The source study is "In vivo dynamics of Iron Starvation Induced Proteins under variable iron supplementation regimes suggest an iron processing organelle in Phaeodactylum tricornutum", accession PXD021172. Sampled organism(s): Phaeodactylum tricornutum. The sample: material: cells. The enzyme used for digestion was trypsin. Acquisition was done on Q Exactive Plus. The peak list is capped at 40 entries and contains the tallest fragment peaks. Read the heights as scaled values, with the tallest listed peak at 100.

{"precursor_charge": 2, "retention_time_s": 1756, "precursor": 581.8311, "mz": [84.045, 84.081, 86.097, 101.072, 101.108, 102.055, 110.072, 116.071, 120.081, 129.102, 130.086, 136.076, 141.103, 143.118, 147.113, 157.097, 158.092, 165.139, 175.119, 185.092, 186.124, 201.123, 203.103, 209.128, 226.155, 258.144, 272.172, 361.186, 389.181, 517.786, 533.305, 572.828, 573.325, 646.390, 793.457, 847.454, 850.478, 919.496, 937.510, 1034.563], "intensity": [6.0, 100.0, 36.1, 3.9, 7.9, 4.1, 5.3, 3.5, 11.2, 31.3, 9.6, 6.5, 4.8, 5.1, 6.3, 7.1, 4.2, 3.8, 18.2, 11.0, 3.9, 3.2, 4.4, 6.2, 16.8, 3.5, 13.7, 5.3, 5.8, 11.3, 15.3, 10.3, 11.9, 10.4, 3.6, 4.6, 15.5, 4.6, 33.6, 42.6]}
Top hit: KPSGFISITGR, 0.99
Mods: none
Calculated monoisotopic mass: 1161.6506 Da
Precursor error: -2.5 ppm
Backbone bonds with an ion: 7 of 10
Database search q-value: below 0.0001
Source protein: Long-chain acyl-CoA synthetase 4 (U5TS58)
Species: Phaeodactylum tricornutum
Precursor neutral mass: 1161.648 Da
Annotation: 175.119 y1, 533.305 y5, 646.390 y6, 793.457 y7, 850.478 y8, 937.510 y9, 1034.563 y10, 517.786 y10++, 226.155 b2, 158.092 y1-NH3, 919.496 y9-H2O, 209.128 b2-NH3, 101.108 a1, 572.828 parent-H2O++, 573.325 parent-NH3++, 157.097 internal PS-CO, 185.092 internal PS, 201.123 internal IS, 389.181 internal PSGF, 84.081 immonium K-NH3, 86.097 immonium L/I, 120.081 immonium F